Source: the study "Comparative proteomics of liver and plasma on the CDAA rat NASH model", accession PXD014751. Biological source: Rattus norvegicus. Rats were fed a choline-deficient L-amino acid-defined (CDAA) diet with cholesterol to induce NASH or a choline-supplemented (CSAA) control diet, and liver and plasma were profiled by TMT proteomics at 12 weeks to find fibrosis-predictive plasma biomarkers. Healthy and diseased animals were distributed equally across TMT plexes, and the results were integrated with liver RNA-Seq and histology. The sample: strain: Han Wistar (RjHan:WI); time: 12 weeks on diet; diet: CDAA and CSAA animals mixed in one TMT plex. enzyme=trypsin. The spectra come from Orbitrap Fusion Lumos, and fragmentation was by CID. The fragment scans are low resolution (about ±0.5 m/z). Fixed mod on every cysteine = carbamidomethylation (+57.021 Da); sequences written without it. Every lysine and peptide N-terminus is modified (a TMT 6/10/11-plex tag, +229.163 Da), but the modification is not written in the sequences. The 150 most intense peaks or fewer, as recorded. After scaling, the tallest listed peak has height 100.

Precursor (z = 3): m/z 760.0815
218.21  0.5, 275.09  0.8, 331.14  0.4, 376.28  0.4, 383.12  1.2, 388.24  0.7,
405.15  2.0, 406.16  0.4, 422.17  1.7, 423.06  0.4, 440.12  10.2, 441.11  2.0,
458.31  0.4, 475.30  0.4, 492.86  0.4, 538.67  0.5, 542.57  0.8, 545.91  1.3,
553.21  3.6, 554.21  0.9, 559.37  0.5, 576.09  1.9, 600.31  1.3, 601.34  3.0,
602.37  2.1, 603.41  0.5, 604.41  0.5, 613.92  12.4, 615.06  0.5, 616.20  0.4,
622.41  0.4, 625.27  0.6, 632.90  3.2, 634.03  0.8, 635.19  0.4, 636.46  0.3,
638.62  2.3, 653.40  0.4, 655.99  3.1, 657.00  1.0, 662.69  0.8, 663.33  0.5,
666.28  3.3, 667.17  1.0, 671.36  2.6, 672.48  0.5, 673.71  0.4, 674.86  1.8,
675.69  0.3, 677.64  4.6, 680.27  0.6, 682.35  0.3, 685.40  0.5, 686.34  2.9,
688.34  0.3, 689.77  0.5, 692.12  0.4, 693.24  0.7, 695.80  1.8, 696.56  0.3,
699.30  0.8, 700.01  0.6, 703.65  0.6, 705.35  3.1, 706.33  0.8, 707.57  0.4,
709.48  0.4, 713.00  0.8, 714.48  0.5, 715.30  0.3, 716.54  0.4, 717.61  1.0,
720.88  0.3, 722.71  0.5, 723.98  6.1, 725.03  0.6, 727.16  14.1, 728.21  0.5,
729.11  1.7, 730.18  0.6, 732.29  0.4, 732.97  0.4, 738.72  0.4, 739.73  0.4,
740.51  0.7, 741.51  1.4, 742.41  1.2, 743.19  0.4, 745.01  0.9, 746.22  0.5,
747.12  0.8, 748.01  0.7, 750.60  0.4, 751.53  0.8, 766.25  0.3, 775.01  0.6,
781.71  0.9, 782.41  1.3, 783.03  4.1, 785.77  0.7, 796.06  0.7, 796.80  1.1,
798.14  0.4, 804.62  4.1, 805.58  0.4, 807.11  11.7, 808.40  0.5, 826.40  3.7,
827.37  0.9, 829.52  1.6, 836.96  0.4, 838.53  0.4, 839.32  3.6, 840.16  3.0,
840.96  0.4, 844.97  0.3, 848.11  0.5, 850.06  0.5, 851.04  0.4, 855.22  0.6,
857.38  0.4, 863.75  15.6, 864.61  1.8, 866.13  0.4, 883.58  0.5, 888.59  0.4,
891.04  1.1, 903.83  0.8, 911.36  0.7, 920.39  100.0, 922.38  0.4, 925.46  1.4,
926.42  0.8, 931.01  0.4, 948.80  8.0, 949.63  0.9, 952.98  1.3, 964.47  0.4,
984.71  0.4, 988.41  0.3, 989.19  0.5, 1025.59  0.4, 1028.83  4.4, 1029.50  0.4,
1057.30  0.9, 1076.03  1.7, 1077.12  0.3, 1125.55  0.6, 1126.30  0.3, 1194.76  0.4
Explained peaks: 440.12 is y4, 553.21 is y5, 666.28 is y6, 826.40 is y7, 804.62 is y12 2+, 671.36 is b5, 677.64 is b9 2+, 727.16 is b10 2+, 807.11 is b11 2+, 863.75 is b12 2+, 920.39 is b13 2+, 948.80 is b14 2+, 1028.83 is b15 2+, 632.90 is y9-H2O 2+, 441.11 is y4 isotope, 554.21 is y5 isotope, 667.17 is y6 isotope, 672.48 is b5 isotope, 827.37 is y7 isotope
Top candidate: IDAAAPLDKVCLIGCGF 99%
Error: -1.8 ppm
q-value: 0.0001
Observed mass: 2277.223 Da
Cleavage: one end was not made by the enzyme